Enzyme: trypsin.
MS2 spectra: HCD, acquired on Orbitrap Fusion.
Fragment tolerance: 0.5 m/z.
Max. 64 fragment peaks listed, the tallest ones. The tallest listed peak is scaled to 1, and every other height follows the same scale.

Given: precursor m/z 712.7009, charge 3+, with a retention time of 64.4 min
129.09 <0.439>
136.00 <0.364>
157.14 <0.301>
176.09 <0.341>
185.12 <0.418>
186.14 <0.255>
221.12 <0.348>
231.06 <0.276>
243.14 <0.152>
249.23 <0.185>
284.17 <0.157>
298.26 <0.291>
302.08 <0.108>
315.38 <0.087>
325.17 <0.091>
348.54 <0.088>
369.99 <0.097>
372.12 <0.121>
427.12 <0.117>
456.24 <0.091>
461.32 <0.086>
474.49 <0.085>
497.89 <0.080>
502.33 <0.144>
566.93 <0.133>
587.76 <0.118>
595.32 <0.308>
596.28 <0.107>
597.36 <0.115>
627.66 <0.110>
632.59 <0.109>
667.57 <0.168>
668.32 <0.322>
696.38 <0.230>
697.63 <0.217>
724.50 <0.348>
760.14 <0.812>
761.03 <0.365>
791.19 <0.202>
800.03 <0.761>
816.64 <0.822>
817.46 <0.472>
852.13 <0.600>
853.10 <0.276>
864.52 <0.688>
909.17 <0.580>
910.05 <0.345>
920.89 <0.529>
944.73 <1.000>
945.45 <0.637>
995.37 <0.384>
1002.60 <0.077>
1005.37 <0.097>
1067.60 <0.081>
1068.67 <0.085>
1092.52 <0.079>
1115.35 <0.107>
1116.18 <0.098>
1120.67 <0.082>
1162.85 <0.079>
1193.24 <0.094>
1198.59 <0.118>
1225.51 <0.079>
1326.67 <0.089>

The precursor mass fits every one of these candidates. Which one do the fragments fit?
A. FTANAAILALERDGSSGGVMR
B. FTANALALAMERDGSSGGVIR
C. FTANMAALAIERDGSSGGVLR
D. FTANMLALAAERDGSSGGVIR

B, peptide FTANALALAMERDGSSGGVIR. Matched b and y ions by option: 10 for A, 12 for B, 7 for C and 7 for D.

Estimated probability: 0.99
Assignments:
y1-H2O: 157.14
a2: 221.12
b2-H2O: 231.06
b2: 249.23
b3-H2O: 302.08
y10 2+: 502.33
y11 2+: 566.93
y12 2+: 632.59
y13 2+: 668.32
y14 2+: 724.50
y15 2+: 760.14
y16 2+: 816.64
y17 2+: 852.13
y18 2+: 909.17
y19 2+: 944.73
y20 2+: 995.37